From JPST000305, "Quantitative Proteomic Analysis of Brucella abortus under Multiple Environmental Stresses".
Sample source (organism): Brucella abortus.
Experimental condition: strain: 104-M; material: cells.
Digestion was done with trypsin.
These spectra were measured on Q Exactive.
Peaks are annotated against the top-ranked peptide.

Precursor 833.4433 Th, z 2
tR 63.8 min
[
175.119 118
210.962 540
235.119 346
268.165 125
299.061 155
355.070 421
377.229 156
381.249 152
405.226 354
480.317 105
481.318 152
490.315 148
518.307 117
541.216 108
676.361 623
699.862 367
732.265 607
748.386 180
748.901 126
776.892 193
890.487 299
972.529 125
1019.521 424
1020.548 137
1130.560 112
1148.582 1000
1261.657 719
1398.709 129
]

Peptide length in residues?
A total of 14 residues.

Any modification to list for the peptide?
None to report.

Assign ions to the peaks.
175.12 y1 +R, 676.36 y5, 890.49 y7 +TI, 1019.52 y8 +E, 1148.58 y9 +E, 1261.66 y10 +L, 1398.71 y11 +H, 699.86 y11++, 748.39 y12++ +P, 776.89 y13++ +G, 268.17 b3 +IGP, 405.23 b4 +H, 518.31 b5 +L, 1130.56 y9-H2O, 377.23 a4, 490.32 a5, 235.12 internal PH

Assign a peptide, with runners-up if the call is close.
1. IGPHLEETIPAFWR (0.99)

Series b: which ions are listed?
b3, b4 and b5.

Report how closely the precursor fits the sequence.
Calculation gives m/z 833.4410, hence an error of +2.7 ppm.